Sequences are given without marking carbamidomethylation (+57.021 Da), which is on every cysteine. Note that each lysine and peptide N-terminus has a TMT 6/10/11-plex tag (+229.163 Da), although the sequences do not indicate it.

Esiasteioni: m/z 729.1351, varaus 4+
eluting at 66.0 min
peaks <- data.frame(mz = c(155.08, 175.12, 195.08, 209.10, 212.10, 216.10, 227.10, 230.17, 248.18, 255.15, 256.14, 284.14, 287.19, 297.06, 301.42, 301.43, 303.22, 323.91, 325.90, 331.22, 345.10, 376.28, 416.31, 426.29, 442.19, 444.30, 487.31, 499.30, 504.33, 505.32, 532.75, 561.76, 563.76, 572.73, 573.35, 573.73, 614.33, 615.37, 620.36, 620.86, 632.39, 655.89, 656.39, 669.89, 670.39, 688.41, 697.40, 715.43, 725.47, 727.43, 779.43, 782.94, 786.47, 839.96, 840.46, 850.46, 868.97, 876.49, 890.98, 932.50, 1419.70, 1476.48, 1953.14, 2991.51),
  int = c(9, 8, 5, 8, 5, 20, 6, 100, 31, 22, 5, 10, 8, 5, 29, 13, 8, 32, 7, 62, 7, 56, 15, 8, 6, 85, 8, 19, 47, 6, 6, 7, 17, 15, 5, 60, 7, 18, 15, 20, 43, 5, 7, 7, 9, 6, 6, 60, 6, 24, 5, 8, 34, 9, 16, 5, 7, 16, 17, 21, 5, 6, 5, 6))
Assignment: TIPWLENRVPENTM[Oxidation]HAM[Oxidation]QQK - almost certain
Precursor mass error: +2.4 ppm; Share of listed intensity explained: 58%; Cleavages seen: 12 of 19; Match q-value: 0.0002; Protein match: Alpha-actinin-1 (Actn1, Q7TPR4); Position in protein: 293-312; Precursor neutral mass: 2912.511 Da
Fragment matches:
230.17 intact tag
303.22 a1
331.22 b1
376.28 y1
416.31 a2
426.29 b2-H2O
442.19 PENT internal
444.30 b2
487.31 y2-NH3
504.33 y2
615.37 y3-NH3
620.36 b8++
620.86 b8++ iso1
632.39 y3
669.89 b9++
670.39 b9++ iso1
715.43 y4-CH4SO
727.43 b4
779.43 y4
782.94 b11++
786.47 y5-CH4SO
839.96 b12++
840.46 b12++ iso1
850.46 y5

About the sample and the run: Taxon: Mus musculus. Experimental condition: run type: fraction series; material: hippocampus; time: 12 months of age; extract: RIPA-insoluble fraction (8 M urea, 2% SDS); tmt mix: wild type and N40K transgenic; fraction: 25. The protease used was trypsin. Instrument: Q Exactive HF (fragmentation by HCD).